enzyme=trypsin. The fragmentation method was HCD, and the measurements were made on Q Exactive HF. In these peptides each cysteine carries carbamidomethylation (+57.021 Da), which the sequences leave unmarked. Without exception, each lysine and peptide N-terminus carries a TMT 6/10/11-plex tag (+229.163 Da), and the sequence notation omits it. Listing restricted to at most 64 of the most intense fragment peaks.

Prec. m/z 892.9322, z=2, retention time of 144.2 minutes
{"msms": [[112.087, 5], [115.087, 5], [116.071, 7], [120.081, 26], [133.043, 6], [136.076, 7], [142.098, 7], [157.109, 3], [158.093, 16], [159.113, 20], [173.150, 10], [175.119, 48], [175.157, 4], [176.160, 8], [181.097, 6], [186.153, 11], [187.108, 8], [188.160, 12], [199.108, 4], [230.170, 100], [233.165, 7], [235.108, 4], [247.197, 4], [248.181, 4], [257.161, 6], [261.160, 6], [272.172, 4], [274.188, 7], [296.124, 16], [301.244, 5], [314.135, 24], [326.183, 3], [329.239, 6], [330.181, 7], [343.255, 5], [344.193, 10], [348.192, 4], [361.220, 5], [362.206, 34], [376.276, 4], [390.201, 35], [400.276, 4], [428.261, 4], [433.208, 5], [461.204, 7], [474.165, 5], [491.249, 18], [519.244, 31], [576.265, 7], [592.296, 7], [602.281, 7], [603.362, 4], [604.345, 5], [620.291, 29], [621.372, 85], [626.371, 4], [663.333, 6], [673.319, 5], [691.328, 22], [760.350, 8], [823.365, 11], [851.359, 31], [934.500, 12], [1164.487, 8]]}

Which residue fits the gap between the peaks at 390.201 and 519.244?
A gap of 129.043 fits glutamate (E), residue mass 129.043.

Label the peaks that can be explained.
112.09 immonium R-NH3 | 120.08 immonium F | 133.04 immonium C(cam) | 157.11 y1-H2O | 158.09 y1-NH3 | 159.11 internal-SV-CO | 175.12 y1 | 181.10 internal-PT-H2O | 187.11 internal-SV | 199.11 internal-PT | 230.17 cleaved tag | 233.17 internal-FL-CO | 257.16 y2-NH3 | 261.16 internal-FL | 274.19 y2 | 296.12 internal-PTD-H2O | 314.14 internal-PTD | 330.18 internal-FLS-H2O | 344.19 y3-NH3 | 348.19 internal-FLS | 361.22 y3 | 362.21 a1 | 390.20 b1 | 461.20 internal-PTDF | 474.17 internal-CPTD | 491.25 a2 | 519.24 b2 | 592.30 a3 | 602.28 b3-H2O | 603.36 y5-H2O | 604.35 y5-NH3 | 620.29 b3 | 621.37 y5 | 663.33 a4 | 673.32 b4-H2O | 691.33 b4 | 823.37 a5 | 851.36 b5 | 934.50 y8 | 1164.49 b8

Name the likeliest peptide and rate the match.
CETACPTDFLSVR
Match confidence: confident